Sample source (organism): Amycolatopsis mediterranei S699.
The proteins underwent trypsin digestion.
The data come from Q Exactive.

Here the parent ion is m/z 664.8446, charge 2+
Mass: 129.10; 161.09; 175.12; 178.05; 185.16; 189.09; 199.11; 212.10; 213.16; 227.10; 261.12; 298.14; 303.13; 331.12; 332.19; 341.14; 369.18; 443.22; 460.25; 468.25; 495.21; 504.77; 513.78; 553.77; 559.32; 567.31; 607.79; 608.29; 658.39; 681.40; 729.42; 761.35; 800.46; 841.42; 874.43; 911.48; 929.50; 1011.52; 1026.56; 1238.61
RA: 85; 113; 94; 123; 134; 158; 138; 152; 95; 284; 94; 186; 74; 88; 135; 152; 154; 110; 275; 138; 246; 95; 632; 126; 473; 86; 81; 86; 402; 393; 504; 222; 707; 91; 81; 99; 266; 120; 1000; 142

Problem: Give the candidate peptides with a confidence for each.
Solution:
- TSNPEAAVVQNAK (99%)

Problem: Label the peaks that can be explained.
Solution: 1026.56 y10, 800.46 y8, 513.78 y10^2, 729.42 y7, 559.32 y5, 658.39 y6, 227.10 internal PE, 460.25 y4, 929.50 y9, 298.14 internal PEA, 189.09 b2, 369.18 internal PEAA, 212.10 internal NP, 341.14 internal NPE, 468.25 internal PEAAV, 199.11 internal PE-28, 332.19 y3, 161.09 a2, 443.22 y4-17, 504.77 y10-18^2, 567.31 internal PEAAVV, 129.10 y1-18, 303.13 b3

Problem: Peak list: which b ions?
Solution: b2 and b3.

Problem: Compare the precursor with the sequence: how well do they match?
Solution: The m/z should be 664.8439 in theory, so the error is +1.1 ppm.

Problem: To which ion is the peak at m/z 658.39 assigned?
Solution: Peak m/z 658.39 -> y6: the last 6 residues (VVQNAK), charge 1+.

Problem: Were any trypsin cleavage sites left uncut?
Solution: No missed cleavages.